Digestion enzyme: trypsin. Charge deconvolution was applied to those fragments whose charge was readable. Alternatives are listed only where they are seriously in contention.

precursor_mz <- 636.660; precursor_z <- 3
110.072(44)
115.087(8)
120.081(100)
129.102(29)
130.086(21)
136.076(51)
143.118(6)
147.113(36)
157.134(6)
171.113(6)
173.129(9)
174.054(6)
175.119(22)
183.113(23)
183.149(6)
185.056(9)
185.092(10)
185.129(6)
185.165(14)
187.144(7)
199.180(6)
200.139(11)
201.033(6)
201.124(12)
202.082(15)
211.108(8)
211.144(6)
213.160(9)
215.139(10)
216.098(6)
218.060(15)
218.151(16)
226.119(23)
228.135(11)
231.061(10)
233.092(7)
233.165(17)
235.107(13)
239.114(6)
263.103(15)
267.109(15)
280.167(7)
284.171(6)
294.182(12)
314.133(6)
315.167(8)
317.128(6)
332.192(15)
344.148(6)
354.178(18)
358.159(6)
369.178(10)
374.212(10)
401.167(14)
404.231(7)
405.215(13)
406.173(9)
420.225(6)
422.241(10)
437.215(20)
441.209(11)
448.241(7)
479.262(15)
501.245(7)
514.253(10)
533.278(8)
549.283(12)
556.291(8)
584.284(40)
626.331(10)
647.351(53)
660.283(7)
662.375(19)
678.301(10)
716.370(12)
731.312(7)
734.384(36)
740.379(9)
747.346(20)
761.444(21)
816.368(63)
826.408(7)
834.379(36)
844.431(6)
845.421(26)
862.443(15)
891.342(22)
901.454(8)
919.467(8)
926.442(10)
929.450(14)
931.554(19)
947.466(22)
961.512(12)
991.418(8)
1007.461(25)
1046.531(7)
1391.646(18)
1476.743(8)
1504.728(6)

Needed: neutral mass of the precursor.
1906.958 Da, calculated as (m/z − 1.00728) × 3.

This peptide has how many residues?
It contains 16 residues.

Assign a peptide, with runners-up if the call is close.
1) HEGLFYSLVQSPQQFK [near certain, 99%]

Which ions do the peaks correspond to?
imm(H) at 110.072, imm(F) at 120.081, y1-H2O at 129.102, y1-NH3 at 130.086, imm(Y) at 136.076, int. GL-CO at 143.118, y1 at 147.113, int. GL at 171.113, int. SL-CO at 173.129, int. SL-H2O at 183.113, int. SP at 185.092, int. LV-CO at 185.165, int. VQ-CO at 200.139, int. SL at 201.124, int. LV at 213.160, int. QS at 216.098, int. PQ at 226.119, int. VQ at 228.135, a2 at 239.114, b2 at 267.109, y2 at 294.182, int. VQS at 315.167, int. PQQ at 354.178, y3-H2O at 404.231, y3-NH3 at 405.215, y3 at 422.241, b4 at 437.215, int. QSPQ at 441.209, int. PQQF at 501.245, y4-NH3 at 533.278, a5 at 556.291, b5 at 584.284, y5 at 647.351, y6-H2O at 716.370, y6 at 734.384, b6 at 747.346, b7-H2O at 816.368, b7 at 834.379, y7-H2O at 844.431, y7-NH3 at 845.421, y7 at 862.443, a8 at 919.467, b8-H2O at 929.450, b8 at 947.466, y8 at 961.512, b9 at 1046.531

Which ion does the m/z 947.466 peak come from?
That's b8 at m/z 947.466, in other words the first 8 residues (HEGLFYSL), charge 1+.

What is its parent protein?
Aspartate--tRNA ligase, mitochondrial (LOC118261871, A0A9R0EDS7, Spodoptera frugiperda), residues 258 to 273 (shared; other genes: 1).

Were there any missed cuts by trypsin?
Zero.

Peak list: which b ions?
b2, b4, b5, b6, b7, b8 and b9.